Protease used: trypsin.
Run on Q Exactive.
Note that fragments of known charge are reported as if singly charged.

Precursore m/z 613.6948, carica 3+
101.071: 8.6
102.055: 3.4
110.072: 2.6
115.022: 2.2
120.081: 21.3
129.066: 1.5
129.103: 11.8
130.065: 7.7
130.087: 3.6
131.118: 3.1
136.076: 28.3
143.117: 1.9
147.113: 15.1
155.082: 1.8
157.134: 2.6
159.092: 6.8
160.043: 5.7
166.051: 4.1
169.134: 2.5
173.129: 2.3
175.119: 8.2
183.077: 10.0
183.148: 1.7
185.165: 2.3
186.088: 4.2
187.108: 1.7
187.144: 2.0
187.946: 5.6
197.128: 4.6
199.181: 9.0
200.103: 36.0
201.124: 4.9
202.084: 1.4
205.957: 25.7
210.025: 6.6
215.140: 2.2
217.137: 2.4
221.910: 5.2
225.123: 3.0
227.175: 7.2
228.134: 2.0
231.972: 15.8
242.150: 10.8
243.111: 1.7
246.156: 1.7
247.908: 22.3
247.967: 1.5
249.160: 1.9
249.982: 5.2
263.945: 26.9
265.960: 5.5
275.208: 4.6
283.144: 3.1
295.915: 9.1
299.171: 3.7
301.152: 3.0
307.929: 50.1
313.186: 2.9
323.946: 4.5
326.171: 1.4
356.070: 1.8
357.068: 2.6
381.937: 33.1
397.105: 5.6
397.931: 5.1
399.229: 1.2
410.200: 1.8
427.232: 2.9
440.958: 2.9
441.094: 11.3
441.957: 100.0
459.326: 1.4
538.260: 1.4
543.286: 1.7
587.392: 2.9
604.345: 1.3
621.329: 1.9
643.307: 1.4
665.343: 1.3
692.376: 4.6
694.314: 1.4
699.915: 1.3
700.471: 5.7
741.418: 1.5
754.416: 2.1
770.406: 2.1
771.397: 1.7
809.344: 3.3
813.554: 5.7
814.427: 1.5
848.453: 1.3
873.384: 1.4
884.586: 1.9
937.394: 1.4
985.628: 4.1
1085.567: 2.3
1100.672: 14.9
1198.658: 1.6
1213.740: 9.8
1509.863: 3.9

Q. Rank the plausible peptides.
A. AQLQNAIDTALIQAIKK
How sure: firm, 99%

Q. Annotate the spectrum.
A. immonium Q 101.071, y1-H2O 129.103, y1-NH3 130.087, y1 147.113, b2-NH3 183.077, b2 200.103, y2 275.208, b3 313.186, y4 459.326, b5-NH3 538.260, y5 587.392, y13(2+) 699.915, y6 700.471, y7 813.554, y8 884.586, y9 985.628, y10 1100.672, y11 1213.740, y14-NH3 1509.863

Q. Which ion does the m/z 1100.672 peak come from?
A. m/z 1100.672 is identified as y10, representing the last 10 residues (DTALIQAIKK), charge 1+.

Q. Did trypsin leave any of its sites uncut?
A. The missed-cleavage count is 1, with no cut after K16.

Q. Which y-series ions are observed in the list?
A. y1, y2, y4, y5, y6, y7, y8, y9, y10, y11 and y13.